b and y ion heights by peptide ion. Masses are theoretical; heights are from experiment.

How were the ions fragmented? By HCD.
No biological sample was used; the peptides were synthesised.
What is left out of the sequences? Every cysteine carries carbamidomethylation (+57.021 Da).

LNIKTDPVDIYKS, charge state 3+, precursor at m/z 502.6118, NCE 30
106.05 → 14 y1
199.11 → 2 y3^2
228.13 → 37 b2
234.14 → 42 y2
255.65 → 2 y4^2
341.22 → 4 b3
343.20 → 10 b6^2
391.72 → 24 b7^2
397.21 → 40 y3
411.22 → 11 y7^2
441.26 → 2 b8^2
498.77 → 6 b9^2
510.29 → 15 y4
555.31 → 13 b10^2
570.36 → 2 b5
583.31 → 11 y10^2
625.32 → 100 y5
639.85 → 9 y11^2
685.39 → 59 b6
696.87 → 14 y12^2
724.39 → 7 y6
782.44 → 40 b7
821.44 → 15 y7
936.47 → 2 y8
996.54 → 11 b9
1037.52 → 10 y9
1165.61 → 3 y10

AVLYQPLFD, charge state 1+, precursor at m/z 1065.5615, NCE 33
171.11 → 35 b2
281.11 → 51 y2
284.20 → 83 b3
394.20 → 8 y3
447.26 → 24 b4
491.25 → 100 y4
575.32 → 7 b5
619.31 → 7 y5
672.37 → 5 b6
785.46 → 3 b7

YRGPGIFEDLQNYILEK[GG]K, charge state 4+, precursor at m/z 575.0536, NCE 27
147.11 → 6 y1
316.19 → 8 y4^2
322.68 → 10 b6^2
372.73 → 4 y5^2
389.25 → 17 y2
396.21 → 10 b7^2
460.73 → 5 b8^2
511.29 → 3 y7^2
531.27 → 28 b5
551.95 → 4 y12^3
575.32 → 85 y8^2
631.38 → 100 y4
631.86 → 8 y9^2
638.82 → 12 b11^2
644.35 → 73 b6
689.37 → 21 y10^2
695.84 → 33 b12^2
744.46 → 43 y5
753.89 → 22 y11^2
777.37 → 14 b13^2
791.42 → 16 b7
827.43 → 28 y12^2
907.52 → 12 y6
920.46 → 4 b8
1021.57 → 12 y7
1035.49 → 9 b9
1149.63 → 5 y8